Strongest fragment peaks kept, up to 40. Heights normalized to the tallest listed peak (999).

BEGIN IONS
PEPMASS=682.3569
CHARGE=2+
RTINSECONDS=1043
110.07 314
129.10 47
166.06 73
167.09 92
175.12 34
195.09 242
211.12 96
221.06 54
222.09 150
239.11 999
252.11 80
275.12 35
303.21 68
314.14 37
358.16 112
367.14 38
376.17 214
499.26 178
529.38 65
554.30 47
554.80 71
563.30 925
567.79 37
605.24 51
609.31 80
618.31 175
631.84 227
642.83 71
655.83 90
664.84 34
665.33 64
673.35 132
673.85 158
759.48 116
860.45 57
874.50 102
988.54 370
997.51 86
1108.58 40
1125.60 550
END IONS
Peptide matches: {"THHNDTELIRK": "very high, 99%"}
Molecular formula: C57H94N20O19 | Cleavages seen: 8 of 10 | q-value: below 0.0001 | Protein's organism: Homo sapiens | Measured neutral mass: 1362.699 Da | Residues whose order the peaks leave open: T6-E7
Marked peaks: 110.07 (imm H); 129.10 (y1-H2O); 211.12 (a2); 239.11 (b2); 252.11 (int. HN); 275.12 (int. HH); 303.21 (y2); 358.16 (b3-H2O); 367.14 (int. HND); 376.17 (b3); 529.38 (y4); 554.30 (y9-H2O^2); 554.80 (y9-NH3^2); 563.30 (y9^2); 605.24 (b5); 609.31 (b10^2); 631.84 (y10^2); 673.35 (prec-H2O^2); 673.85 (prec-NH3^2); 759.48 (y6); 874.50 (y7); 988.54 (y8); 1108.58 (y9-NH3); 1125.60 (y9)

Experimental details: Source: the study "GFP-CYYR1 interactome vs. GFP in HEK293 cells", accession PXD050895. The material is from Homo sapiens. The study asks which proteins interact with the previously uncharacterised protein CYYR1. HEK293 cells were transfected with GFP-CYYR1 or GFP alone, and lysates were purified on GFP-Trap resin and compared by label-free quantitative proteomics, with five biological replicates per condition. Recorded for this sample: strain: HEK293; material: cell lysate; extract: GFP-Trap affinity pull-down. The proteins had been digested by trypsin. Spectra were acquired by HCD fragmentation; the instrument was Q Exactive HF-X.